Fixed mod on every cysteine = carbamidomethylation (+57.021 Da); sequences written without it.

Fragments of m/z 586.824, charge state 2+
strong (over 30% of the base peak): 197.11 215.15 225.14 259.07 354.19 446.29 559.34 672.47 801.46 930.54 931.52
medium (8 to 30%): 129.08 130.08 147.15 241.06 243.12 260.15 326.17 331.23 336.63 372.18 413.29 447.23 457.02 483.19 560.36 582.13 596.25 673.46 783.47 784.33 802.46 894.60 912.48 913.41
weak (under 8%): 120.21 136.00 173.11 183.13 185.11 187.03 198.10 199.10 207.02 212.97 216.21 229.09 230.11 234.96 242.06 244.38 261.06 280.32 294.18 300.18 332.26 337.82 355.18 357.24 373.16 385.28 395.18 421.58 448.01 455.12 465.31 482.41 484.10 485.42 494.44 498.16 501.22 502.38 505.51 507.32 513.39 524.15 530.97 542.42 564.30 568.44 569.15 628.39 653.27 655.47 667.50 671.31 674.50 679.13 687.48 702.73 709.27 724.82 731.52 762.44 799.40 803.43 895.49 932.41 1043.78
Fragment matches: none made
Best hit: no confident match

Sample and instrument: Proteolysis: trypsin. The instrument was Orbitrap Fusion, and the fragmentation method was HCD. Fragments were measured at unit resolution, so match them within 0.5 m/z.